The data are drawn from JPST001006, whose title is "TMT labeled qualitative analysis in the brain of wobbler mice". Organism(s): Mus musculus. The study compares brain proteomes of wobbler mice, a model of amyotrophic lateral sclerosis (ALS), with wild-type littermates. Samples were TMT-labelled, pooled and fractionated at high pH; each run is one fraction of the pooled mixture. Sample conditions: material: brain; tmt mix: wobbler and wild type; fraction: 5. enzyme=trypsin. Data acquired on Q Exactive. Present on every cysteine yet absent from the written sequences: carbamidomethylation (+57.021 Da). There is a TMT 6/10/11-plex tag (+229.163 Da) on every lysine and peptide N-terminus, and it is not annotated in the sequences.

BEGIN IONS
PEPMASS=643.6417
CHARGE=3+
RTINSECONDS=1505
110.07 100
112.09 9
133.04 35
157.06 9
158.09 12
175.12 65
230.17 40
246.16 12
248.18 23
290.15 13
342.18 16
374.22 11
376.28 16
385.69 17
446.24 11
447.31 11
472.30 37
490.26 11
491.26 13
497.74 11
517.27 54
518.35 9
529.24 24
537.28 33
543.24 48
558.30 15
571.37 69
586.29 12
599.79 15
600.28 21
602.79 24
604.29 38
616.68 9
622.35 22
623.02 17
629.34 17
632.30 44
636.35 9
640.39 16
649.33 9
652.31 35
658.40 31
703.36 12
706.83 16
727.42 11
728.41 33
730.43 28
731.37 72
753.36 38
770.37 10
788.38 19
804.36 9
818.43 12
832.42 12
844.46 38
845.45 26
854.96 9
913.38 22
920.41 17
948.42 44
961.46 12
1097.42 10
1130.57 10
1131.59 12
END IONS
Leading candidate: MENPSCHLVDASPSR
Estimated confidence: 99%
Close rivals: -
Modified residues: only the fixed ones
Formula: C76[13C]4H130N23[15N]O27S2
Explained intensity: 51%
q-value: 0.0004
Protein's organism: Mus musculus
Annotated peaks:
y1	175.12
y4	446.24
y5	517.27
y6	632.30
y7	731.37
y8	844.46
y9(2+)	491.26
b2	490.26
b3	604.29
b5	788.38
b6	948.42
b7(2+)	543.24
b8(2+)	599.79
b9(2+)	649.33
b10(2+)	706.83
y1-NH3	158.09
y3-NH3	342.18
b3-H2O	586.29
b5-H2O	770.37
a6	920.41
imm H	110.07
imm R-NH3	112.09
imm C(cam)	133.04
intact tag	230.17
b8(2+) M+1	600.28